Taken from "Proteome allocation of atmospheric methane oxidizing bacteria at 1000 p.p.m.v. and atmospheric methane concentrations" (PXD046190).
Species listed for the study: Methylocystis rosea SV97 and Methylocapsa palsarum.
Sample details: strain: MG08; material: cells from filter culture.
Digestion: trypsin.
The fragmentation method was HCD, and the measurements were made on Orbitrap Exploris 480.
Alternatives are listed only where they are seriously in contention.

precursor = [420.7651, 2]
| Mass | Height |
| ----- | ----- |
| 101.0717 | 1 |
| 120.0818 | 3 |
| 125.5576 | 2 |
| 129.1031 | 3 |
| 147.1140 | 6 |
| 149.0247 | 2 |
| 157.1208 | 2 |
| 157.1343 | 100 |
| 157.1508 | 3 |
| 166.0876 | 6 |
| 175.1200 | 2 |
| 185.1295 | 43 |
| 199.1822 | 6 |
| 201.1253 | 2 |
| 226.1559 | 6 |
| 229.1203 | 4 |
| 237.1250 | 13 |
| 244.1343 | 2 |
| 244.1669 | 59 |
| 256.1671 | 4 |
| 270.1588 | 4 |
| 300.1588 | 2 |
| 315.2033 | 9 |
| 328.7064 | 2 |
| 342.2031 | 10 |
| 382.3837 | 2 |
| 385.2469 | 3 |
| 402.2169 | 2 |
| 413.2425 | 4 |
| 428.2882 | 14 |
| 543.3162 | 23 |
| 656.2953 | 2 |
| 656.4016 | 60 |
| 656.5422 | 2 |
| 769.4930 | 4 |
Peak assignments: {"147.1140": "y1 +K", "244.1669": "y2 +P", "315.2033": "y3 +A", "428.2882": "y4 +L", "543.3162": "y5 +D", "656.4016": "y6 +L", "328.7064": "y6++", "769.4930": "y7 +L", "385.2469": "y7++", "185.1295": "b2 +AL", "413.2425": "b4 +LD", "129.1031": "y1-H2O", "226.1559": "y2-H2O", "157.1343": "a2", "201.1253": "internal LD-CO", "229.1203": "internal LD", "300.1588": "internal DLA", "342.2031": "internal LLD"}
Plausible peptides:
1. ALLDLAPK, probability 99%
PTMs: none
Precursor error: +4.7 ppm
Bonds covered: 7 of 7
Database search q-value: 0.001